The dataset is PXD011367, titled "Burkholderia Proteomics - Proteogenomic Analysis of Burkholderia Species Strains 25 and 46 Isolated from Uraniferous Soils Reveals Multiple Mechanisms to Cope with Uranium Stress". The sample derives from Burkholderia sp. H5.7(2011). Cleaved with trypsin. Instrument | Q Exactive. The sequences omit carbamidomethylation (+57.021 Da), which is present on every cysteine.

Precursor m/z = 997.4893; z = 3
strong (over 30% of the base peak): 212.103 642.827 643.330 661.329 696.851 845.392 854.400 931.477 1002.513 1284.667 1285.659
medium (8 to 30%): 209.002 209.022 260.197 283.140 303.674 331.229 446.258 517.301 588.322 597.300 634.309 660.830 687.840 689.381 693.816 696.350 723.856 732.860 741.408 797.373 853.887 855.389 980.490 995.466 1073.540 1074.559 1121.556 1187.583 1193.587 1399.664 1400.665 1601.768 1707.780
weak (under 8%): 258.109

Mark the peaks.
- 212.103: int. PN
- 258.109: b3
- 260.197: y2
- 283.140: int. PNA
- 331.229: y3
- 446.258: y4
- 517.301: y5
- 588.322: y6
- 634.309: y13-NH3++
- 642.827: y13++
- 643.330: y13++ isotope
- 660.830: b13++
- 687.840: b14-NH3++
- 689.381: y7
- 696.350: b14++
- 741.408: b7
- 845.392: b17-NH3++
- 853.887: b17++
- 931.477: y9
- 1002.513: y10
- 1073.540: y11
- 1121.556: b11
- 1187.583: y12
- 1284.667: y13
- 1285.659: y13 isotope
- 1399.664: y14

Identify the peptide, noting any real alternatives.
EAGEKLLGHADAQAAEDPNAANQTAADAIK
Assignment confidence: high

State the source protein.
Peptidase M23 (WT26_13050, A0A1B4PSB0, Burkholderia cepacia), residues 9 to 38; the same sequence is also encoded elsewhere (other genes: 10).